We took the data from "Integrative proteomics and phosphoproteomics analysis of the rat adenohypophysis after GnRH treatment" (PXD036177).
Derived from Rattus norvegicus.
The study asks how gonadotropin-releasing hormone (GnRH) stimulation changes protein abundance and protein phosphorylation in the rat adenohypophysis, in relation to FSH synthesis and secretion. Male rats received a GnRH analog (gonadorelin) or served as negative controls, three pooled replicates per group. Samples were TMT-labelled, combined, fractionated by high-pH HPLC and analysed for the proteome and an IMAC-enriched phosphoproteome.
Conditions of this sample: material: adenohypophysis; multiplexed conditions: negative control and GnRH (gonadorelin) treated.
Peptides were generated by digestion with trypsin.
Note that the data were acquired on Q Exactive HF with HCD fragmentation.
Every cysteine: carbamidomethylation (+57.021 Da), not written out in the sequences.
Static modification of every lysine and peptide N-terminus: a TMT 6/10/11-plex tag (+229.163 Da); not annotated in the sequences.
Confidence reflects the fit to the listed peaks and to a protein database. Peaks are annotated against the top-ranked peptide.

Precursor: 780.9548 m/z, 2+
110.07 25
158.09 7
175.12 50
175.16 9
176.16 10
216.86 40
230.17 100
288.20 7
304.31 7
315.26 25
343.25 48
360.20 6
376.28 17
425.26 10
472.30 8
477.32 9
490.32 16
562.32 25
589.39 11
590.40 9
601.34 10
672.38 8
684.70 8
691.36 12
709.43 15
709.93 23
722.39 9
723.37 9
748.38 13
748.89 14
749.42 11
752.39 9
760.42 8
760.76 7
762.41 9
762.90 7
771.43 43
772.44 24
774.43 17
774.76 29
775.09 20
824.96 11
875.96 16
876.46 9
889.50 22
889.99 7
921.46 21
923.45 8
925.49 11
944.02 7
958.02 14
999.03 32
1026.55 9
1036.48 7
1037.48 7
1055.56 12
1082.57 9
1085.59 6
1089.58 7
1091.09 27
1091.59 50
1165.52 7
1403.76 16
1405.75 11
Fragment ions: 230.17 is tag ion, 315.26 is a1, 343.25 is b1, 376.28 is y1, 472.30 is b2, 477.32 is y2, 590.40 is y3, 601.34 is b3, 672.38 is b4, 772.44 is parent-NH3(2+)
Best candidate: LEEANNALTK, 0.90
PTMs: only the fixed ones; Calculated mass: 1559.8925 Da; Mass error: +1.7 ppm; Share of listed intensity explained: 24%; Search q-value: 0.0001; Protein's organism: Rattus norvegicus; Precursor neutral mass: 1559.895 Da; Residues the ladder does not order: N5-A7
Probably co-isolated: IFVGGIKEDTEEHHLR, charge 3, m/z 780.10; its peaks: 175.12 is y1, 288.20 is y2, 425.26 is y3, 490.32 is b2, 562.32 is y4, 921.46 is y7, 1036.48 is y8, 1165.52 is y9